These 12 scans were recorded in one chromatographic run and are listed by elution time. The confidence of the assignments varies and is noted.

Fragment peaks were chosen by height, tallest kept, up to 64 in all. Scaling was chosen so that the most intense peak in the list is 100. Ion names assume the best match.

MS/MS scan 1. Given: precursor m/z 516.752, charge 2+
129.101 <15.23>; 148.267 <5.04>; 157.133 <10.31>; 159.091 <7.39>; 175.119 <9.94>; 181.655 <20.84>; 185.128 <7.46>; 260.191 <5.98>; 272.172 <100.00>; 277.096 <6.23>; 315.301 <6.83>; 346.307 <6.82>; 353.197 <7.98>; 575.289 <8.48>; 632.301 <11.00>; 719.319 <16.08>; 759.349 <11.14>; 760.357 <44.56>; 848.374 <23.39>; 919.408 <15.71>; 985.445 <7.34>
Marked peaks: y1 (175.12), y6 (632.30), y8 (848.37), y9 (919.41), b2 (185.13), a2 (157.13)
Top hit: IAESGPSESR
How sure: confident
Calculated mass: 1031.4884 Da; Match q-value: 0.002; Observed mass: 1031.489 Da; Cleavage: one end was not made by the enzyme; Stretches of unproven order: E3-S4, G5-S9

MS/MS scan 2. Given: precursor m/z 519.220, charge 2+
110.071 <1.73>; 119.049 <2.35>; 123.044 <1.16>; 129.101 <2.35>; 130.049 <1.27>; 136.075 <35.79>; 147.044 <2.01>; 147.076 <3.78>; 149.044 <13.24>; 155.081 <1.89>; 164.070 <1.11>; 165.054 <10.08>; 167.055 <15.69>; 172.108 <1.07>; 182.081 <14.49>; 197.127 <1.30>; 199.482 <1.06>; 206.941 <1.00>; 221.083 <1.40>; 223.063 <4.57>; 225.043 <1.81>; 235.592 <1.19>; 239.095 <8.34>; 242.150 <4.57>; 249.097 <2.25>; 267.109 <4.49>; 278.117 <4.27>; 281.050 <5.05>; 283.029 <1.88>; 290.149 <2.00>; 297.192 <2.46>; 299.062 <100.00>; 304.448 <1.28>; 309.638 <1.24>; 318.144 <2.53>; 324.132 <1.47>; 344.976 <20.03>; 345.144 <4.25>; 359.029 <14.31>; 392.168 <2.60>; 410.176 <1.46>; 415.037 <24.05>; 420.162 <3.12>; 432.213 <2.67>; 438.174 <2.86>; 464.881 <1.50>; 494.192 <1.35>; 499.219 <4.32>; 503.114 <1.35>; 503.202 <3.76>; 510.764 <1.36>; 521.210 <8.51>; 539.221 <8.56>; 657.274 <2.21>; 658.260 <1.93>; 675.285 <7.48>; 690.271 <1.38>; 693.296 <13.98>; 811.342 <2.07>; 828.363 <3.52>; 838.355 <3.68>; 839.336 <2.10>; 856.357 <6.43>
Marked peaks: y1 (182.08), y2 (345.14), y4 (499.22), b2 (267.11), b3 (324.13), b4 (438.17), b5 (539.22), b7 (693.30), b8 (856.36), y1-H2O (164.07), b2-H2O (249.10), b4-H2O (420.16), b5-H2O (521.21), b6-H2O++ (309.64), b7-H2O (675.29), b8-H2O (838.36), b8-NH3 (839.34), a4 (410.18), a8 (828.36), internal-PGY (318.14), imm H (110.07), imm Y (136.08)
Top hit: EHGNTPGYY
How sure: confident
Calculated mass: 1036.4250 Da; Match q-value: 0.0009; Observed mass: 1036.425 Da; Cleavage: one end was not made by the enzyme; Stretches of unproven order: E1-H2, P6-G7

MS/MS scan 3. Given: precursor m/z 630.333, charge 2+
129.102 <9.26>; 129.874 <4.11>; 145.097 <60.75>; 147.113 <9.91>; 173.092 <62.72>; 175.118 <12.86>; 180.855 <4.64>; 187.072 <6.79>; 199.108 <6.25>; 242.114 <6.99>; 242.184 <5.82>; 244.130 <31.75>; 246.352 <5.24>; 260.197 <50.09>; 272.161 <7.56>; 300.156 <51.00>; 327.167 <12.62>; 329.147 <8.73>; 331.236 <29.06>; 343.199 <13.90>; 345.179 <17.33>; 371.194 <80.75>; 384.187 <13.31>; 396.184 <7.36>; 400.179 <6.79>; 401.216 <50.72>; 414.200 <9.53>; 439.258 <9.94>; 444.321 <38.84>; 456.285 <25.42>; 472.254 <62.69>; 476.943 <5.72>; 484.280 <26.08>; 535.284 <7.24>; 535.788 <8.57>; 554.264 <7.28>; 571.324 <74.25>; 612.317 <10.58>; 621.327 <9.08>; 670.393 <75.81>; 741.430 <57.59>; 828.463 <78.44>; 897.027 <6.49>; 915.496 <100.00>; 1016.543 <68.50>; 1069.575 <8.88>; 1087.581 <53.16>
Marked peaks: y1 (175.12), y3 (401.22), y4 (472.25), y5 (571.32), y6 (670.39), y7 (741.43), y8 (828.46), y9 (915.50), y10 (1016.54), y11 (1087.58), b2 (173.09), b3 (244.13), b4 (345.18), y3-NH3 (384.19), y11-H2O (1069.58), y11-H2O++ (535.28), b4-H2O (327.17), b5-H2O (414.20), a2 (145.10), precursor-H2O++ (621.33), y11-H2O++ M+1 (535.79)
Top hit: TAATSSAVVAPER
How sure: confident
Calculated mass: 1258.6517 Da; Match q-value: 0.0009; Observed mass: 1258.651 Da; Cleavage: one end was not made by the enzyme; Stretches of unproven order: T1-A2, P11-E12

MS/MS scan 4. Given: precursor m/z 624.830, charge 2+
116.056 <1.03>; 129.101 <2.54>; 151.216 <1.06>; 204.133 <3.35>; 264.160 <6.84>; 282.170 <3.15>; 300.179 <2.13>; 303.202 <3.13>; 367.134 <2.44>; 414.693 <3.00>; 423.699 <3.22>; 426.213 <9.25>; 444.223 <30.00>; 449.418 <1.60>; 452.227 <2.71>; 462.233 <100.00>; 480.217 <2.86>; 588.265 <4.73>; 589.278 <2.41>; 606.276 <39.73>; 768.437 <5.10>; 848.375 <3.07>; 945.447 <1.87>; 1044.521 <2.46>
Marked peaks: y2 (204.13), y3 (303.20), b9 (945.45), b10 (1044.52), y1-H2O (129.10)
Top hit: APGSFTNRNVGK isolated at M+1
How sure: unlikely
Observed mass: 1247.645 Da (M+1 peak)

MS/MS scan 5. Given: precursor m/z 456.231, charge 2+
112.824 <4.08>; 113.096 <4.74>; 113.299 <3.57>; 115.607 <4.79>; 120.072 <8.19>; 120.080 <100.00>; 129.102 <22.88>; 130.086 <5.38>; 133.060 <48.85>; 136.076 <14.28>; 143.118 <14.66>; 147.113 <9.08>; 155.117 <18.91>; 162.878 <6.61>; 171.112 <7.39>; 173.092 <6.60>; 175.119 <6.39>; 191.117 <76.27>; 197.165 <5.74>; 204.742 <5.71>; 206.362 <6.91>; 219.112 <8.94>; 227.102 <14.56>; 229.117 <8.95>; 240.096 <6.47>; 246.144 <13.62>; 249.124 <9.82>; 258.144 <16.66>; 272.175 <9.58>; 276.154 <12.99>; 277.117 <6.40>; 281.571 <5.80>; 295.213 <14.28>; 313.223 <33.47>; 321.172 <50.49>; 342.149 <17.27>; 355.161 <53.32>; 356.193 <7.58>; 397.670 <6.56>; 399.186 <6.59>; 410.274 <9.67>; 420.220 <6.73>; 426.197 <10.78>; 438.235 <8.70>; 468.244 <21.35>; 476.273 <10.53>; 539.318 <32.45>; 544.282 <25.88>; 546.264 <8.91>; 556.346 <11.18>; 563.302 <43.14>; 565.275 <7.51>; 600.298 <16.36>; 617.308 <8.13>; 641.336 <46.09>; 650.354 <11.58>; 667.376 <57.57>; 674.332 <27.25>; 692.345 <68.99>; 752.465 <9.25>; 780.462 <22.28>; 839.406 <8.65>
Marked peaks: y1 (147.11), y2 (276.15), y4 (476.27), y5 (563.30), y6 (692.35), y7 (839.41), b2 (219.11), y1-H2O (129.10), y1-NH3 (130.09), y2-H2O (258.14), y6-H2O (674.33), a2 (191.12), imm F (120.08)
Top hit: AFESSLEK isolated at M+1
How sure: confident
Calculated mass: 909.4444 Da; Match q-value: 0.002; Observed mass: 910.447 Da (M+1 peak); Stretches of unproven order: S5-L6

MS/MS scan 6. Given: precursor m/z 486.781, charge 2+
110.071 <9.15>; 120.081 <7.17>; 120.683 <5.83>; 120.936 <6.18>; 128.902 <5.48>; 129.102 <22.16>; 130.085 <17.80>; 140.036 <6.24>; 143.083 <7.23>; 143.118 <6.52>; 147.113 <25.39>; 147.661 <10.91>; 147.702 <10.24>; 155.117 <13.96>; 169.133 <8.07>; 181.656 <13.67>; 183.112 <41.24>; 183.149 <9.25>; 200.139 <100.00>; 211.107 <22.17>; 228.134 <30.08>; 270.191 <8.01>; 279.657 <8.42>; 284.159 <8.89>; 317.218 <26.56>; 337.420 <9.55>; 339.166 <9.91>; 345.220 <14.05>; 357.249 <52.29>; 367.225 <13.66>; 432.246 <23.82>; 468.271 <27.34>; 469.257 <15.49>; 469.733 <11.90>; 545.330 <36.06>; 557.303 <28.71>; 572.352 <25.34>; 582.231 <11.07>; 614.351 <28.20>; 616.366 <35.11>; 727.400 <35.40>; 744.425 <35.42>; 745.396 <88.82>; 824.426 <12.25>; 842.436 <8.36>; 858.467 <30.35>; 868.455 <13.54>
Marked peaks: y1 (147.11), y4 (432.25), y6 (616.37), y7 (744.43), b2 (228.13), y1-H2O (129.10), y1-NH3 (130.09), y7-NH3 (727.40), b2-NH3 (211.11), b3-NH3 (339.17), a2 (200.14)
Top hit: NLQLASPTK isolated at M+1
How sure: confident
Calculated mass: 970.5447 Da; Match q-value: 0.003; Observed mass: 971.547 Da (M+1 peak); Stretches of unproven order: N1-L2, L4-A5, S6-T8

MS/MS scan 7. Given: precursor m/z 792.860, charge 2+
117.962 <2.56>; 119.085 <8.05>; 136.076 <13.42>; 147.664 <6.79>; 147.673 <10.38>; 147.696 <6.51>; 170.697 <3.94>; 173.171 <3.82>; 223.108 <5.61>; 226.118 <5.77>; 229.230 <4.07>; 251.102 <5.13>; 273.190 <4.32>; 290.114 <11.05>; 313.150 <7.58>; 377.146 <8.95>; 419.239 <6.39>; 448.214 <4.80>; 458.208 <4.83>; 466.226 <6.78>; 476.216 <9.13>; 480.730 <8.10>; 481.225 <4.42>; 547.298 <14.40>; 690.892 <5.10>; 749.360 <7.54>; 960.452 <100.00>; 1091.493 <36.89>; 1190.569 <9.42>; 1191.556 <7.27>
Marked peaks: y3 (419.24), y4 (547.30), y6 (749.36), y8 (960.45), y8++ (480.73), y9 (1091.49), y10 (1190.57), b2 (251.10), b3-H2O (290.11), b4-H2O (377.15), b5-H2O (476.22), a2 (223.11), internal-QP (226.12), imm Y (136.08)
Top hit: YSGSVMPNSDQPFR
How sure: confident
Calculated mass: 1583.7038 Da; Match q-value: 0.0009; Observed mass: 1583.705 Da; Cleavage: one end was not made by the enzyme; Stretches of unproven order: Y1-S2, G3-S4, P7-N8, S9-D10, P12-R14

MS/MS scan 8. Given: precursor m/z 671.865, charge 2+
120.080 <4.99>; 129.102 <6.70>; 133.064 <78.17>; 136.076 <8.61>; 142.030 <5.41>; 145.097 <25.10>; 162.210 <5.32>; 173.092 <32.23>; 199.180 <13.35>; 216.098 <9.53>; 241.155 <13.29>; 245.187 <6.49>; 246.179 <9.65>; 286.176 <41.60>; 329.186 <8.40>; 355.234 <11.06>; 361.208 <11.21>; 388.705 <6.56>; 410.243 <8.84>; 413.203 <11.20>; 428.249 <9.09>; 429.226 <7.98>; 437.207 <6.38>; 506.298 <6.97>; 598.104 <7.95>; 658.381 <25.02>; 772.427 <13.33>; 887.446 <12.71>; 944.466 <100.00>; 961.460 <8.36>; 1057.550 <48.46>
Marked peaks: y2 (246.18), y3 (361.21), y6 (658.38), y7 (772.43), y8 (887.45), y9 (944.47), y10 (1057.55), b2 (173.09), b3 (286.18), y1-H2O (129.10), a2 (145.10), internal-ALLG (355.23), internal-PSID (413.20)
Top hit: TALLGDNPSIDVK
How sure: confident
Calculated mass: 1341.7140 Da; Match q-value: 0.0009; Observed mass: 1341.715 Da; Cleavage: one end was not made by the enzyme; Stretches of unproven order: T1-A2, P8-I10, V12-K13

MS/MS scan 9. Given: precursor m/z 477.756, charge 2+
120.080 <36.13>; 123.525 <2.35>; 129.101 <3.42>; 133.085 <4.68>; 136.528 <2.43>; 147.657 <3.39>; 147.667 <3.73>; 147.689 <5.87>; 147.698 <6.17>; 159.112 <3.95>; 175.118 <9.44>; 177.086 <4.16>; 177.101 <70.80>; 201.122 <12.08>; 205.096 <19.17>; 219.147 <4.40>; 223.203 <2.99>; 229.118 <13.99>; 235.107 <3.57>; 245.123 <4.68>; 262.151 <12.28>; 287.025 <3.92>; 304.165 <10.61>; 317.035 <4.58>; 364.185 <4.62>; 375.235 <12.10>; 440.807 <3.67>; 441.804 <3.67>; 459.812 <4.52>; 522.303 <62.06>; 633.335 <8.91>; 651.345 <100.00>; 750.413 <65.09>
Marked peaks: y1 (175.12), y2 (262.15), y3 (375.24), y4 (522.30), y5 (651.35), y6 (750.41), b2 (205.10), b3 (304.17), y2-NH3 (245.12), y5-H2O (633.34), a2 (177.10), internal-LS (201.12), internal-VE (229.12), imm F (120.08)
Top hit: GFVEFLSR
How sure: confident
Calculated mass: 953.4971 Da; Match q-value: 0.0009; Observed mass: 953.497 Da; Cleavage: one end was not made by the enzyme; Stretches of unproven order: G1-F2

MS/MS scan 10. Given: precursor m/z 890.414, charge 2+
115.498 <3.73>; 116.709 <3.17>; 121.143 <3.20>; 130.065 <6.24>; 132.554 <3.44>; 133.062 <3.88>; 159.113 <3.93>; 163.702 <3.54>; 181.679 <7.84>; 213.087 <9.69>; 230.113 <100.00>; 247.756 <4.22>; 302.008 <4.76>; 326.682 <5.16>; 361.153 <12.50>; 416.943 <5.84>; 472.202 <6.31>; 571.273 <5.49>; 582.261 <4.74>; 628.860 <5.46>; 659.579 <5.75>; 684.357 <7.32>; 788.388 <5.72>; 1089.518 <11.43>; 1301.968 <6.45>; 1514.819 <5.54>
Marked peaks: y1 (133.06), y2 (230.11), y3 (361.15), b5 (472.20), b6 (571.27), b7 (684.36), b10 (1089.52), y2-NH3 (213.09)
Top hit: AAAEEVLQNYSGSVMPN
How sure: probable
Calculated mass: 1778.8145 Da; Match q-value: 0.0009; Observed mass: 1778.813 Da; Cleavage: one end was not made by the enzyme; Stretches of unproven order: A1-E5, Q8-Y10, S11-V14

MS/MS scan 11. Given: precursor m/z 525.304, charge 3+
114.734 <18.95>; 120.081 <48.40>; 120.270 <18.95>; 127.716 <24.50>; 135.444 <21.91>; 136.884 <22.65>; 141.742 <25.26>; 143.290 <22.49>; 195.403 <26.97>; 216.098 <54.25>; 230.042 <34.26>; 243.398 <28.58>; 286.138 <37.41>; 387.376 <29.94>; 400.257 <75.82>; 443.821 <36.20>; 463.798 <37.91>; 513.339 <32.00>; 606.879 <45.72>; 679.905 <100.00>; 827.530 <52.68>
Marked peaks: y4 (400.26), y5 (513.34), y8 (827.53), y9++ (463.80), y13++ (679.91), b2 (216.10), internal-GEV (286.14), imm F (120.08)
Top hit: SQFGEVVSVKIPVGK
How sure: probable
Calculated mass: 1572.8875 Da; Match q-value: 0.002; Observed mass: 1572.890 Da; Cleavage: one end was not made by the enzyme; Stretches of unproven order: S1-Q2, F3-V6, S8-K10, P12-K15

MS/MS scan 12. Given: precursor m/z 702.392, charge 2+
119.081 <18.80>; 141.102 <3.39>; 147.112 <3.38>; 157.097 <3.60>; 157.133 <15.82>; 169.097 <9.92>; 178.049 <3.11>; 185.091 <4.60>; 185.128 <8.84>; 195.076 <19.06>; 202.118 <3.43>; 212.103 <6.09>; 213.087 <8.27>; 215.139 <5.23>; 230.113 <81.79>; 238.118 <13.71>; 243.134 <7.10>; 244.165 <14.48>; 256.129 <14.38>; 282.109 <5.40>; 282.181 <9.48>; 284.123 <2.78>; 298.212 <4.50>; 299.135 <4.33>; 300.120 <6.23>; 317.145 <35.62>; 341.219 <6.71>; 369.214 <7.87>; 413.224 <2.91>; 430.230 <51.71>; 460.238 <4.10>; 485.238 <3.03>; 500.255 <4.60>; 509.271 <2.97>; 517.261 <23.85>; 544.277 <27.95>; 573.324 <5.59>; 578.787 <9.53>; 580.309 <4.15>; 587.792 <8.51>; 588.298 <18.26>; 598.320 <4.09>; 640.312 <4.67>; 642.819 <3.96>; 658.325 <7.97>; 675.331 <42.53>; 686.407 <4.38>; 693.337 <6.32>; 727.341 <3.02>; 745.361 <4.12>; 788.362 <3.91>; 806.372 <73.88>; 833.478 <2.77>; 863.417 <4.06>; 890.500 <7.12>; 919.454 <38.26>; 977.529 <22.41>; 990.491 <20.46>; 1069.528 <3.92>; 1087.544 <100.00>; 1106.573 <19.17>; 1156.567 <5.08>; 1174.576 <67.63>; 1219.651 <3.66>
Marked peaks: y1 (147.11), y2 (244.17), y4 (460.24), y5 (573.32), y6 (686.41), y7 (833.48), y8 (890.50), y9 (977.53), y10 (1106.57), y11 (1219.65), b2 (185.13), b3 (298.21), a2 (157.13)
Top hit: ALIESGFILTDPK
How sure: possible
Lower-ranked matches: ALIESGFLLTDPK [possible]
Observed mass: 1402.769 Da

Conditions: Sample species: Arabidopsis thaliana. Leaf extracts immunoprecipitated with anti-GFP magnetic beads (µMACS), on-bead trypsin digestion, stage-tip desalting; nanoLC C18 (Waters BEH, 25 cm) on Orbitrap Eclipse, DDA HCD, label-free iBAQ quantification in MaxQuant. Proteolysis was carried out with trypsin.